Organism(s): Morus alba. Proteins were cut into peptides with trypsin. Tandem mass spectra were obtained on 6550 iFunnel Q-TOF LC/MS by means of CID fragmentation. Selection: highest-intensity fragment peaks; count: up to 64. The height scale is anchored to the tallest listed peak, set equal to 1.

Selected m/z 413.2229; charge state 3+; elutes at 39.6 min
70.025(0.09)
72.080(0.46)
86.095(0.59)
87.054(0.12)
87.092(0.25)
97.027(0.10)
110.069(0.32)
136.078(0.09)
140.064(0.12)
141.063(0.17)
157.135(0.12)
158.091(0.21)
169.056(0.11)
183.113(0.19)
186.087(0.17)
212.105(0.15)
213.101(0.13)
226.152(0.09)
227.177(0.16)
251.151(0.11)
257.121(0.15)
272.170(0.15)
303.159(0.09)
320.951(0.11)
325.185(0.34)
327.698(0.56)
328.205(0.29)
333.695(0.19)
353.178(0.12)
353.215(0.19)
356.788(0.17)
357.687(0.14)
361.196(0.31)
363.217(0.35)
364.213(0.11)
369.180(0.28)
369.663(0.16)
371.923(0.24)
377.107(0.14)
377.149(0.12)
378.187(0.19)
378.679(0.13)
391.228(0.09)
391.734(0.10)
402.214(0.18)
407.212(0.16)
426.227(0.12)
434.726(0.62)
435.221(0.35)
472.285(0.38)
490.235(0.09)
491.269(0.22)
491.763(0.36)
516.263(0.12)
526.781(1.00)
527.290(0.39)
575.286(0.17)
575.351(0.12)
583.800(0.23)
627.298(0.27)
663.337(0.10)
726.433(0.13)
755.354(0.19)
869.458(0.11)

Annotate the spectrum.
361.196: y(2) +WR | 490.235: y(3) +E | 627.298: y(4) +H | 755.354: y(5) +Q | 378.187: y(5)++ | 434.726: y(6)++ +I | 491.269: y(7)++ +L | 526.781: y(8)++ +A | 583.800: y(9)++ +N | 186.087: b(2) +AN | 257.121: b(3) +A | 369.180: y(5)-H2O++ | 369.663: y(5)-NH3++ | 575.286: y(9)-NH3++ | 353.178: b(4)-NH3 | 158.091: a(2) | 407.212: precursor-H2O+++ | 86.095: L/I immonium | 87.054: N immonium | 110.069: H immonium

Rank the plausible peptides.
ANALIQHEWR
How sure: probable, 90%